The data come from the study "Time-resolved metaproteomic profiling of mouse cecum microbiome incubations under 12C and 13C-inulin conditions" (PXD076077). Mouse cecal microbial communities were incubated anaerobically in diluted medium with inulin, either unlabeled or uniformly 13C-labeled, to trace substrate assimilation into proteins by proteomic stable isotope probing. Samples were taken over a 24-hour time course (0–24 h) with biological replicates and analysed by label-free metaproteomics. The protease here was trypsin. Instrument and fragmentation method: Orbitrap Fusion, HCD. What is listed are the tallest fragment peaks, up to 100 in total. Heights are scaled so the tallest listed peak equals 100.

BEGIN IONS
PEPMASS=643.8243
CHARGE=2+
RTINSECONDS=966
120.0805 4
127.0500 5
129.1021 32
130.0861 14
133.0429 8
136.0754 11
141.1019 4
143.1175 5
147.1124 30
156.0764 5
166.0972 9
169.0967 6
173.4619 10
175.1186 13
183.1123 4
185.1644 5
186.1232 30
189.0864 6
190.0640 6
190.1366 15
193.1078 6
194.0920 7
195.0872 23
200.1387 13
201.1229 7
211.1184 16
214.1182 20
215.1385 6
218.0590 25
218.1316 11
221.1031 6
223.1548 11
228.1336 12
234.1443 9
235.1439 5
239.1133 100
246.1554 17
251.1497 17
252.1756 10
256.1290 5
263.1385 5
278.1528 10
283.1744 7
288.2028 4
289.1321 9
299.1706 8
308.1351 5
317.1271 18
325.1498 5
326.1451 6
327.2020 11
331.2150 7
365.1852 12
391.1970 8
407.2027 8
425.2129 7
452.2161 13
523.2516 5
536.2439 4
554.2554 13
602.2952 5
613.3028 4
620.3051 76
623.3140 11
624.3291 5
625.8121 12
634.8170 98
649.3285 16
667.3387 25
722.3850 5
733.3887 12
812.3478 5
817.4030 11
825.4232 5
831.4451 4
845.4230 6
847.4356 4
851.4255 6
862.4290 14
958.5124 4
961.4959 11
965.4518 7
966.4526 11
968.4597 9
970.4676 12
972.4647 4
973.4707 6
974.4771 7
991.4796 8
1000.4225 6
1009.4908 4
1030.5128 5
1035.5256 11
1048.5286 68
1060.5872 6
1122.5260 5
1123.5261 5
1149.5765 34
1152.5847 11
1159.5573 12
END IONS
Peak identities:
239.1133	b2
634.8170	precursor-H2O++
620.3051	y6
1048.5286	y10
1149.5765	y11
129.1021	y1-H2O
147.1124	y1
667.3387	b6
649.3285	b6-H2O
211.1184	a2
862.4290	y8
130.0861	y1-NH3
554.2554	b5
452.2161	y4
365.1852	y3
733.3887	y7
961.4959	y9
278.1528	y2
991.4796	b10-H2O
407.2027	b4-H2O
425.2129	b4
221.1031	b2-H2O
189.0864	int. TS
326.1451	b3
169.0967	int. PA
256.1290	int. PAS
1123.5261	b11-H2O iso1
1122.5260	b11-H2O
602.2952	y6-H2O
308.1351	b3-H2O
1030.5128	y10-H2O
523.2516	y5
1009.4908	b10
536.2439	b5-H2O
141.1019	int. PA-CO
Best hit: HTSVEIPASSMK (near certain, 99%)
Formula: C54H91N15O19S | Calculated monoisotopic mass: 1285.6336 Da | Precursor mass error: +0.3 ppm | Intensity explained: 54% | Bonds covered: 11 of 11 | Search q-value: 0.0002 | Measured neutral mass: 1285.634 Da | Residues the ladder does not order: none